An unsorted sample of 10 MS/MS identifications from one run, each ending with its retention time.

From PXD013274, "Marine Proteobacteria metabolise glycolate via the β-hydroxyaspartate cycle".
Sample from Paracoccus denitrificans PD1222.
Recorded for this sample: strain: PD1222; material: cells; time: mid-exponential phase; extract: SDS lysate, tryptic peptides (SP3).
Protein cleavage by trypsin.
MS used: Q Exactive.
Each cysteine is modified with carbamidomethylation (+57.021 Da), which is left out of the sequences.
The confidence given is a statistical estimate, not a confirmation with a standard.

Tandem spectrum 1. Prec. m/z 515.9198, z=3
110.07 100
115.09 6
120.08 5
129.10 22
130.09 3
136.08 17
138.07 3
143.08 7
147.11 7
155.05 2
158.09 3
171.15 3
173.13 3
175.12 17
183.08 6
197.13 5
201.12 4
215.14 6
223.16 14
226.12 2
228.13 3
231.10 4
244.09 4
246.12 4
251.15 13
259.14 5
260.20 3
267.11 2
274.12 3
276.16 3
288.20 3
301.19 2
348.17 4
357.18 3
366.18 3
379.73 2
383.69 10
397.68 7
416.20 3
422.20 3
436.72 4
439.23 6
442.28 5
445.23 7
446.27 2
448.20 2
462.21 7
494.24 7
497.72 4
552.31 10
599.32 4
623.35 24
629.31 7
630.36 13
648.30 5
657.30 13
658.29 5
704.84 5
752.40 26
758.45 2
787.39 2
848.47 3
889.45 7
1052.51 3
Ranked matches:
#1 HLDQYHEALYTR - almost certain, 99%
Labelled peaks:
110.07	imm H
136.08	imm Y
158.09	y1-NH3
175.12	y1
223.16	a2
244.09	internal-DQ
251.15	b2
259.14	y2-NH3
267.11	internal-HE
276.16	y2
348.17	b3-H2O
357.18	internal-LDQ
366.18	b3
397.68	b6++
422.20	y3-NH3
436.72	y7-NH3++
439.23	y3
445.23	y7++
462.21	b7++
494.24	b4
497.72	b8++
552.31	y4
623.35	y5
629.31	a5
657.30	b5
704.84	y11++
752.40	y6
889.45	y7
1052.51	y8
RT (min): 26.2

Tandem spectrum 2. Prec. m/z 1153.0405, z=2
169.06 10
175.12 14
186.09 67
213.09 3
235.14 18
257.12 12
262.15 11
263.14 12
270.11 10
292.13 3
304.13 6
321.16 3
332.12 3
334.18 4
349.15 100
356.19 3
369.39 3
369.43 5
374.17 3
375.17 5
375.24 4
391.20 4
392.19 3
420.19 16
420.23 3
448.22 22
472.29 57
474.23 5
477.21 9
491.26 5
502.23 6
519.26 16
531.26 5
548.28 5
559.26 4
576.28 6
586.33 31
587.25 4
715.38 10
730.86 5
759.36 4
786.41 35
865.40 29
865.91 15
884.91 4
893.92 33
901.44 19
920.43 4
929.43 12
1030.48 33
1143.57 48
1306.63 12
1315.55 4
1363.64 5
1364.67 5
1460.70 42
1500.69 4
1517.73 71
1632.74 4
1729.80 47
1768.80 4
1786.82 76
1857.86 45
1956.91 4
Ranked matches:
#1 GQYVAGPDGPGYLEDAENPLSR - almost certain, 99%
Labelled peaks:
169.06	b2-NH3
175.12	y1
186.09	b2
213.09	internal-PD
235.14	internal-YV-CO
262.15	y2
263.14	internal-YV
270.11	internal-GPD
292.13	internal-QY
321.16	a3
332.12	b3-NH3
334.18	internal-YVA
349.15	b3
375.17	internal-GPGY
375.24	y3
391.20	internal-QYV
448.22	b4
472.29	y4
491.26	a5
502.23	b5-NH3
519.26	b5
548.28	a6
559.26	b6-NH3
576.28	b6
586.33	y5
587.25	internal-PDGPGY
715.38	y6
730.86	y13++
759.36	y14++
786.41	y7
865.40	y16++
884.91	y17-H2O++
893.92	y17++
901.44	y8
920.43	y18-H2O++
929.43	y18++
1030.48	y9
1143.57	y10
1306.63	y11
1363.64	y12
1460.70	y13
1500.69	y14-NH3
1517.73	y14
1632.74	y15
1729.80	y16
1768.80	y17-H2O
1786.82	y17
1857.86	y18
1956.91	y19
RT (min): 75.7

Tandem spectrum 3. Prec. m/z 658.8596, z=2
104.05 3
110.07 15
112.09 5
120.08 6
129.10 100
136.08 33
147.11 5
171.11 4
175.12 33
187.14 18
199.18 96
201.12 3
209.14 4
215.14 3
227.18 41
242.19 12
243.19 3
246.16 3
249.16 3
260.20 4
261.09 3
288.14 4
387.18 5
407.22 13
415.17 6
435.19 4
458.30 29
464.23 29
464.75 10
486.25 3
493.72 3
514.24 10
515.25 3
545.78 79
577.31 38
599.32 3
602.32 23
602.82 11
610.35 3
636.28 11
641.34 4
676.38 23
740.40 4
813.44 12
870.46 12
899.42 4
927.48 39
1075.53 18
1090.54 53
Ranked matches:
#1 LIYGGHVISMAR - almost certain, 99%
Labelled peaks:
104.05	imm M
110.07	imm H
112.09	imm R-NH3
136.08	imm Y
175.12	y1
199.18	a2
201.12	internal-IS
227.18	b2
246.16	y2
407.22	y7++
415.17	internal-YGGH
464.23	y4
545.78	y10++
577.31	y5
602.32	y11++
641.34	b6
676.38	y6
740.40	b7
813.44	y7
870.46	y8
927.48	y9
1090.54	y10
RT (min): 50.7

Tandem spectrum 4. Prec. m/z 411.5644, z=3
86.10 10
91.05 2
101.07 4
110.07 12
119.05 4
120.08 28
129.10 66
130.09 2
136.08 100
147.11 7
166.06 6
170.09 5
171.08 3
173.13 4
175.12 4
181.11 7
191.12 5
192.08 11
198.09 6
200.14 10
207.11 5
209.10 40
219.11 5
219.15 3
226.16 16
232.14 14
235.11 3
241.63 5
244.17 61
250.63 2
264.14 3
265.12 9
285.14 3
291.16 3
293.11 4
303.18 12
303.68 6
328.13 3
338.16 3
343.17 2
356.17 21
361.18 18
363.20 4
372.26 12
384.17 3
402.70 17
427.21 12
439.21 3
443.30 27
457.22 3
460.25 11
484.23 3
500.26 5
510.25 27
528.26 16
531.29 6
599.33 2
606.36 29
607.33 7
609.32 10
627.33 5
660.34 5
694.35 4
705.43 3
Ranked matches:
#1 AHFATVYAKPK - almost certain, 99%
Labelled peaks:
110.07	imm H
120.08	imm F
129.10	y1-H2O
130.09	y1-NH3
136.08	imm Y
147.11	y1
181.11	a2
191.12	internal-FA-CO
200.14	internal-AK
207.11	internal-YA-CO
209.10	b2
219.11	internal-FA
226.16	y2-H2O
235.11	internal-YA
244.17	y2
285.14	internal-HF
303.68	y5++
338.16	b3-H2O
356.17	b3
363.20	internal-YAK
372.26	y3
427.21	b4
443.30	y4
457.22	internal-HFAT
500.26	a5
510.25	b5-H2O
528.26	b5
599.33	a6
606.36	y5
609.32	b6-H2O
627.33	b6
705.43	y6
RT (min): 18.2

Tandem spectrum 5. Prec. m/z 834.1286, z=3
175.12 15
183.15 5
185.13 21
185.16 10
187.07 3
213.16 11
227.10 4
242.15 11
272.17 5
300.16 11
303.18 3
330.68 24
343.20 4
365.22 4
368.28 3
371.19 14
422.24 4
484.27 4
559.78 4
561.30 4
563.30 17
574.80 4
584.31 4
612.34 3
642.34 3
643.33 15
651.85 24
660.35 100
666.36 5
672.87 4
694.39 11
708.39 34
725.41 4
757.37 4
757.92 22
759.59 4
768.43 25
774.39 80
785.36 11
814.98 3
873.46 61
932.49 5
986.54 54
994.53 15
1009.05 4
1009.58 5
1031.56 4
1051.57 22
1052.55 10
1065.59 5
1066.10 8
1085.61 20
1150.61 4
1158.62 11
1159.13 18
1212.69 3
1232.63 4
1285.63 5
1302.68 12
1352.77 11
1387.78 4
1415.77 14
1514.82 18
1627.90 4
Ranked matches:
#1 AIGELQRPEGPPGLVIVNPPYGAR - almost certain, 99%
Labelled peaks:
175.12	y1
185.13	b2
185.16	internal-LV-CO
187.07	internal-GE
213.16	internal-LV
227.10	internal-PE
242.15	b3
300.16	internal-IGE
303.18	y3
330.68	y6++
343.20	a4
365.22	internal-PPGL
371.19	b4
484.27	b5
563.30	y5
574.80	b11++
612.34	b6
643.33	y6-NH3
651.85	b13++
660.35	y6
708.39	b14++
725.41	y14++
757.37	y7-NH3
757.92	b15++
768.43	b7
774.39	y7
873.46	y8
986.54	y9
994.53	b9
1009.05	y19++
1009.58	b20-NH3++
1051.57	b10
1065.59	y20++
1085.61	y10
1158.62	y22++
1159.13	y22++ 13C
1285.63	b13-NH3
1302.68	b13
1352.77	y13
1415.77	b14
1514.82	b15
1627.90	b16
RT (min): 83.6

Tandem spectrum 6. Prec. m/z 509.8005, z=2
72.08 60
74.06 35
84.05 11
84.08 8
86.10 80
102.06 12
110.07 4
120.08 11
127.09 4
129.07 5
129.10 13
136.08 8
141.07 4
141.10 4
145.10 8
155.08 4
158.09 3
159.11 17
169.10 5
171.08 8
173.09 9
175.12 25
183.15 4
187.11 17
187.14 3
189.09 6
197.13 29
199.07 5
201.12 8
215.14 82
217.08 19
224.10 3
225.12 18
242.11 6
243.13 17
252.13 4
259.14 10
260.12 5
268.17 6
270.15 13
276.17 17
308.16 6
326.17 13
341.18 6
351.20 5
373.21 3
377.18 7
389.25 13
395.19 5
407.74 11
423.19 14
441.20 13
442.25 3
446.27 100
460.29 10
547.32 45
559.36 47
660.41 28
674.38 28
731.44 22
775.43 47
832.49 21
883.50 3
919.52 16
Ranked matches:
#1 VSTALSALTR - almost certain, 99%
Labelled peaks:
72.08	imm V
74.06	imm T
86.10	imm L/I
158.09	y1-NH3
159.11	a2
169.10	b2-H2O
175.12	y1
187.11	b2
242.11	internal-STA-H2O
259.14	y2-NH3
260.12	internal-STA
270.15	b3-H2O
276.17	y2
341.18	b4-H2O
373.21	internal-STAL
389.25	y3
407.74	y8-H2O++
460.29	y4
547.32	y5
660.41	y6
731.44	y7
832.49	y8
919.52	y9
RT (min): 49.7

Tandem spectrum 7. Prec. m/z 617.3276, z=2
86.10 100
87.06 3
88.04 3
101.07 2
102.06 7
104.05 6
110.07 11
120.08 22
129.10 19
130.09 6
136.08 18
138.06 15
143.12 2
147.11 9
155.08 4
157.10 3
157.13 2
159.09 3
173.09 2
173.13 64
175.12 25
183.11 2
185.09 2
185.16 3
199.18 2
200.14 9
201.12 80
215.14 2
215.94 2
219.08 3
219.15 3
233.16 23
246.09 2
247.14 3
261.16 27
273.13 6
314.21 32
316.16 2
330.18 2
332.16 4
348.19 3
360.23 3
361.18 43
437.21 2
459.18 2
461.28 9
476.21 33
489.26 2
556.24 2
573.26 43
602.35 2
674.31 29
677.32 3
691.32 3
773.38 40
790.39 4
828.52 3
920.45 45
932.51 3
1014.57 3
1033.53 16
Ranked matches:
#1 SIIFVTPDGER - almost certain, 99%
Labelled peaks:
86.10	imm L/I
88.04	imm D
102.06	imm E
120.08	imm F
173.13	a2
175.12	y1
183.11	b2-H2O
201.12	b2
219.15	internal-FV-CO
233.16	internal-IF-CO
247.14	internal-FV
261.16	internal-IF
314.21	b3
348.19	internal-FVT
360.23	internal-IFV
361.18	y3
459.18	y4-NH3
461.28	b4
476.21	y4
556.24	y5-NH3
573.26	y5
674.31	y6
773.38	y7
920.45	y8
1033.53	y9
RT (min): 66.1

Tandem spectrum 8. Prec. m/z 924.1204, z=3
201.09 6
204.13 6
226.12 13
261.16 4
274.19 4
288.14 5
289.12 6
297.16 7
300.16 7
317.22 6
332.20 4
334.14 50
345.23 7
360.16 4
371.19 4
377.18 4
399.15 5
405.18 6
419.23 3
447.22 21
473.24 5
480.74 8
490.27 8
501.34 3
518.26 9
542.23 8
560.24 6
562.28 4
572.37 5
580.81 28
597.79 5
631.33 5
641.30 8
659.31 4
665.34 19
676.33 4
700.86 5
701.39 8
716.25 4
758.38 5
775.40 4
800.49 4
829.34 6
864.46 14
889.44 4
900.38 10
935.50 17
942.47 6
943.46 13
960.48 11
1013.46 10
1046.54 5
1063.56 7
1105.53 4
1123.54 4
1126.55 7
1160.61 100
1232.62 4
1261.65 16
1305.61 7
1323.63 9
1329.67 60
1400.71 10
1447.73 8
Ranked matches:
#1 QPSYTVVNAYAEWTPQAYENLAVR - almost certain, 99%
Labelled peaks:
201.09	internal-AE
226.12	b2
274.19	y2
288.14	internal-WT
297.16	internal-PQA
345.23	y3
560.24	b5-NH3
580.81	y10++
631.33	y11++
659.31	b6-NH3
676.33	b6
701.39	y6
758.38	b7-NH3
775.40	b7
864.46	y7
889.44	b8
935.50	y8
942.47	b9-H2O
943.46	b9-NH3
960.48	b9
1063.56	y9
1105.53	b10-H2O
1123.54	b10
1160.61	y10
1261.65	y11
1305.61	b12-H2O
1323.63	b12
1447.73	y12
RT (min): 105.3

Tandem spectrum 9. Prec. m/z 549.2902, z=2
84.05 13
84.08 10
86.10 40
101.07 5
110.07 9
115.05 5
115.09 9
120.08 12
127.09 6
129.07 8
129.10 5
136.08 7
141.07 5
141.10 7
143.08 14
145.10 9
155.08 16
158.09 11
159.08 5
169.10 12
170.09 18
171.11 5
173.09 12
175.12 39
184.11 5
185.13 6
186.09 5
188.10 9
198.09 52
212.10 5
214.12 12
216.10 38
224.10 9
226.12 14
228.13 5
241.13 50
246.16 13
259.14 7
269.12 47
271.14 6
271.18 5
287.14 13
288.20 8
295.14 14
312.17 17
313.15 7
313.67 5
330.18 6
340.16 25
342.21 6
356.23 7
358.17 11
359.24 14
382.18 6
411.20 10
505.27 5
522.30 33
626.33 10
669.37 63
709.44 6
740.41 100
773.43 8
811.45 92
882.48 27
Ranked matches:
#1 GGTAAAFYALR - almost certain, 99%
Labelled peaks:
86.10	imm L/I
115.05	b2
115.09	internal-AA-CO
120.08	imm F
136.08	imm Y
141.07	internal-GT-H2O
143.08	internal-AA
145.10	internal-TA-CO
155.08	internal-TA-H2O
158.09	y1-NH3
159.08	internal-GT
173.09	internal-TA
175.12	y1
185.13	internal-AL
188.10	a3
198.09	b3-H2O
214.12	internal-AAA
216.10	b3
259.14	a4
269.12	b4-H2O
271.18	y2-NH3
287.14	b4
288.20	y2
330.18	a5
340.16	b5-H2O
342.21	y3-NH3
358.17	b5
359.24	y3
382.18	internal-AFY
411.20	b6-H2O
522.30	y4
669.37	y5
740.41	y6
811.45	y7
882.48	y8
RT (min): 58.4

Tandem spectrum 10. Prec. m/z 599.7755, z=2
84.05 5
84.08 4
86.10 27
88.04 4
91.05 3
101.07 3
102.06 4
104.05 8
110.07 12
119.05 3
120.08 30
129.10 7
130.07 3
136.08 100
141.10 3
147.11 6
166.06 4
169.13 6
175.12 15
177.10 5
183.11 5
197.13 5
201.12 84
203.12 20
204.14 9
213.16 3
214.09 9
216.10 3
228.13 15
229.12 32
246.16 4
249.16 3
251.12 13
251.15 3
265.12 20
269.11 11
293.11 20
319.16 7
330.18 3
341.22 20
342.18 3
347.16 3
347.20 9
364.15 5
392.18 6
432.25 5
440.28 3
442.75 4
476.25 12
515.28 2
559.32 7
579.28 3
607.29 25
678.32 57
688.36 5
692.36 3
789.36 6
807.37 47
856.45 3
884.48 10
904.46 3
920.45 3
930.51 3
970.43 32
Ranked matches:
#1 DLYEAMETAR - almost certain, 99%
Labelled peaks:
84.05	imm E-H2O
86.10	imm L/I
88.04	a1
102.06	imm E
104.05	imm M
136.08	imm Y
175.12	y1
201.12	a2
229.12	b2
246.16	y2
265.12	internal-YE-CO
293.11	internal-YE
330.18	y3-NH3
347.20	y3
364.15	internal-YEA
392.18	b3
476.25	y4
607.29	y5
678.32	y6
789.36	y7-H2O
807.37	y7
970.43	y8
RT (min): 54.8